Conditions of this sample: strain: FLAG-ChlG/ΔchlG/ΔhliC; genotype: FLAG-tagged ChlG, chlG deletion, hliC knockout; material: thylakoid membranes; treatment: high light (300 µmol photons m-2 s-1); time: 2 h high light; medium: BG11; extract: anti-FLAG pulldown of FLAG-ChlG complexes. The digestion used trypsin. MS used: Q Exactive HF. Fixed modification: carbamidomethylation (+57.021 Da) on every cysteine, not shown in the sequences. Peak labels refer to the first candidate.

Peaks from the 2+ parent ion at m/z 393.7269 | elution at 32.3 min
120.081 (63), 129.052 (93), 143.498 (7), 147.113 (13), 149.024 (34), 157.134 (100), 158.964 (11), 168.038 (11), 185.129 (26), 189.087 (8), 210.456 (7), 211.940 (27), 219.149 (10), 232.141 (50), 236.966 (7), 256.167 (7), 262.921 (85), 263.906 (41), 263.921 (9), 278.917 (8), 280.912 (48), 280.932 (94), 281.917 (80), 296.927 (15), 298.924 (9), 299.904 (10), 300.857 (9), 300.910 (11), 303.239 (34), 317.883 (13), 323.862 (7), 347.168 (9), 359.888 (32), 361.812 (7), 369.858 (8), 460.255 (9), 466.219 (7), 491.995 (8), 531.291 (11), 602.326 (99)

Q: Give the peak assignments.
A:
m/z 157.134: a_2
m/z 185.129: b_2
m/z 232.141: y_2
m/z 256.167: b_3
m/z 347.168: y_3
m/z 460.255: y_4
m/z 531.291: y_5
m/z 602.326: y_6

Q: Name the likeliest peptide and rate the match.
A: AIAALDGR (almost certain)